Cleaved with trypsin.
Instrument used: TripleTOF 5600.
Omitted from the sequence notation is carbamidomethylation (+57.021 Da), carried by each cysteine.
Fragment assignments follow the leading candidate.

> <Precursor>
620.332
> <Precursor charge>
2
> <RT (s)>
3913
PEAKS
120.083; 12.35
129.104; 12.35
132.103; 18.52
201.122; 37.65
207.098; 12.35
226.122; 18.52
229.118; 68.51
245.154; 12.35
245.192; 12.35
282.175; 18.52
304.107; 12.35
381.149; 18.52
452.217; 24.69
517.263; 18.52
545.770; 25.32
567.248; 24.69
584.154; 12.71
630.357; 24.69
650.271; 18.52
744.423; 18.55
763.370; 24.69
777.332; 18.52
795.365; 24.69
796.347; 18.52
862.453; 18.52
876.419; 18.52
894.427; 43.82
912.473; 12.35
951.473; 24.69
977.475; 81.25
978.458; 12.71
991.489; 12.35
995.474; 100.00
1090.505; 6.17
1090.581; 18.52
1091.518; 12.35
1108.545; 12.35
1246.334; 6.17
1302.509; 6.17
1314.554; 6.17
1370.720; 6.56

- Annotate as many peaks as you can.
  {"132.10": "y1 +L", "912.47": "y9", "229.12": "b2 +DL", "795.37": "b8", "894.43": "b9 +V", "995.47": "b10 +T", "1108.55": "b11 +I", "876.42": "b9-H2O", "977.48": "b10-H2O", "545.77": "b11-H2O 2+", "201.12": "a2", "381.15": "internal-DAGH"}

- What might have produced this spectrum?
  DLVDAGHSVTIL [secure]

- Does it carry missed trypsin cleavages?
  No site was missed.

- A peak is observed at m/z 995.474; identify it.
  That peak, m/z 995.474, is b10: the first 10 residues (DLVDAGHSVT), charge 1+.

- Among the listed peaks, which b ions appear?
  b2, b8, b9, b10 and b11.

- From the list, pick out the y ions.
  y1 and y9.